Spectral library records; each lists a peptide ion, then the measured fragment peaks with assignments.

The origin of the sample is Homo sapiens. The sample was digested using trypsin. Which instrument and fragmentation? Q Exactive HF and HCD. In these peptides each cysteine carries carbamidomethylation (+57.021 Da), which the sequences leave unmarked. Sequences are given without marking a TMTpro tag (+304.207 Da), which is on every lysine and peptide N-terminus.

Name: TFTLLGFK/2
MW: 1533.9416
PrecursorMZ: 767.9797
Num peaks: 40
179.170 8
211.145 7
230.171 33
233.181 38
305.215 45 cleaved tag
324.229 8
388.286 12
404.284 15
406.262 25 b1
418.298 12
420.278 26
448.273 100
451.321 91 y1
525.336 7 a2
550.390 29
553.332 15 b2
598.390 16 y2
654.380 37 b3
655.414 47 y3
658.410 23
663.475 17
739.469 10
749.452 13 b4-H2O
764.522 20
771.494 13
872.540 11
873.554 7
877.606 10
880.549 29 b5
881.565 15
937.569 16 b6
982.629 8 y6
1087.742 27
1129.697 7 y7
1373.820 25
1374.832 40
1375.853 21
1378.903 7
1379.852 23
1380.834 36
How sure: very high

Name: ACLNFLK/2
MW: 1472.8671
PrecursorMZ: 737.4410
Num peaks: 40
110.072 30
230.171 31
233.181 36
305.215 38 cleaved tag
348.257 15 a1
372.711 25
376.252 43 b1
386.709 31
388.288 12
390.303 10
418.299 19
451.321 88 y1
485.271 8
493.775 8
536.282 33 b2
550.796 9
551.296 10
552.369 19
564.405 27 y2
621.371 8 a3
635.351 18
649.368 15 b3
711.474 18 y3
728.932 9 p-NH3^2+
763.410 35 b4
772.410 12
825.518 21 y4
882.484 11 a5
910.475 34 b5
996.608 12
997.611 13
1023.561 21 b6
1098.630 11 y6
1169.668 11
1295.721 11
1296.720 11
1312.740 70
1313.742 100
1318.767 36
1319.767 48
How sure: very high

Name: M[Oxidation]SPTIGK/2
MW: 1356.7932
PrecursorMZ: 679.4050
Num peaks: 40
230.170 15
233.180 12
276.217 4
277.220 6
305.215 12 cleaved tag
360.256 4
388.252 15
421.273 4
447.289 4
451.320 12 y1
452.250 12 b1
475.284 13 b2-CH4SO
508.342 33 y2
539.282 8 b2
621.427 11 y3
647.406 100 p-CH4SO^2+
670.417 5
671.893 4
673.385 8 b4-CH4SO
722.473 4 y4
737.385 5 b4
758.474 4
786.469 11 b5-CH4SO
817.514 4
819.527 33 y5
850.468 5 b5
906.560 15 y6
989.596 4
1061.632 4
1064.640 5
1115.653 4
1121.670 4
1132.668 28
1133.668 40
1138.687 39
1139.687 42
1196.667 10
1197.666 13
1202.685 14
1203.685 15
How sure: very high